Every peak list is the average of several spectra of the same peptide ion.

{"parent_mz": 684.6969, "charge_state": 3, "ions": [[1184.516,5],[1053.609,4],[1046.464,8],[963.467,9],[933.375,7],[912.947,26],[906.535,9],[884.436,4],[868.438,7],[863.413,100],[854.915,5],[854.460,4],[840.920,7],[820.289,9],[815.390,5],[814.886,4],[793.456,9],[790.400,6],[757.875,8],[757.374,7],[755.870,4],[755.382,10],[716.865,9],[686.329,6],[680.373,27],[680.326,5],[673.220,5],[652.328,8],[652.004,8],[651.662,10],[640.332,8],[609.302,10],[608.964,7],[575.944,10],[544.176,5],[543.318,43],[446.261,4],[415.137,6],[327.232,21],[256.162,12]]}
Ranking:
- VKVPDSDEEFLLHPATVR | firm
Modifications: none | Formula: C92H146N24O29 | Monoisotopic mass: 2051.0688 Da | Matched intensity: 75% | Bond coverage: 11 of 17 | Stretches of unproven order: S6-E9, A15-R18
Identified fragments: 327.23: b3, 415.14: PDSD internal, 446.26: y4, 543.32: y5, 544.18: PDSDE internal, 575.94: y15+++, 608.96: y16+++, 609.30: y16+++ isotope, 651.66: y17+++, 652.00: y17+++ isotope, 652.33: y17+++ 2nd isotope, 673.22: PDSDEE internal, 680.37: y6, 755.38: b13++, 757.37: y13++, 757.88: y13++ isotope, 793.46: y7, 814.89: y14++, 815.39: y14++ isotope, 863.41: y15++, 906.54: y8, 912.95: y16++, 1053.61: y9

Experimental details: The sample was obtained from Zea mays. The technique used to fragment the peptides was CID.